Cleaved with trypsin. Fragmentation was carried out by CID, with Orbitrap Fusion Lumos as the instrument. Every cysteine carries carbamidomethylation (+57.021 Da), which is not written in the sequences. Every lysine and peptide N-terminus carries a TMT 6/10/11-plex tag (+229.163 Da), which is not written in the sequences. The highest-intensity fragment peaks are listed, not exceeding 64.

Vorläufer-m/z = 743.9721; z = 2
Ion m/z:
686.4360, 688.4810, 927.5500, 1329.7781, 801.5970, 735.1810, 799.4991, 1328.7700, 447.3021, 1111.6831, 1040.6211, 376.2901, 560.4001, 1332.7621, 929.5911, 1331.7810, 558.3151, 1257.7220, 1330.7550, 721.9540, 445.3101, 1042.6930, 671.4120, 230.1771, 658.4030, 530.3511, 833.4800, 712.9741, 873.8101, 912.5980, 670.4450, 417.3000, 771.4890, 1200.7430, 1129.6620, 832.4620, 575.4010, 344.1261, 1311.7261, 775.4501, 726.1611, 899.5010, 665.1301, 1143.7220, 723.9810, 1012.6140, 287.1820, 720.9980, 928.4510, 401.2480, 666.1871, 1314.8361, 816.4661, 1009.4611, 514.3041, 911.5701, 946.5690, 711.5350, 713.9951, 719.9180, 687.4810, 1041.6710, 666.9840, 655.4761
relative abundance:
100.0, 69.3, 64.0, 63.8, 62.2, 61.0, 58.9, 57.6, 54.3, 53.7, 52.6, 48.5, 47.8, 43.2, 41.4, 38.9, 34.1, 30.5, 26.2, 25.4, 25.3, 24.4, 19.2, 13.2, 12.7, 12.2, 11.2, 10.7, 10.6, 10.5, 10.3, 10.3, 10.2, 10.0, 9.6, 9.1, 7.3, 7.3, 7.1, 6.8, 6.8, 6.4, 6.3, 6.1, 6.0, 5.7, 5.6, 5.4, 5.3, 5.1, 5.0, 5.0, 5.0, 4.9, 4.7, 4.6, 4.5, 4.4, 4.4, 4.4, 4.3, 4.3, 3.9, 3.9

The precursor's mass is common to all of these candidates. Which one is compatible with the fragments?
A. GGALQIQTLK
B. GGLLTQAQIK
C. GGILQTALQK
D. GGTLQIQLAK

The answer is D. How many b and y ions match? 5 for A, 8 for B, 7 for C and 13 for D.

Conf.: 0.99
Peak annotations:
b1: 287.1820
y1: 376.2901
y2: 447.3021
y3: 560.4001
y4-H2O: 670.4450
y4-NH3: 671.4120
y4: 688.4810
a6: 771.4890
b6: 799.4991
y6-NH3: 912.5980
b7: 927.5500
y6: 929.5911
b8: 1040.6211
y7: 1042.6930
b9: 1111.6831
y8: 1143.7220
y9: 1200.7430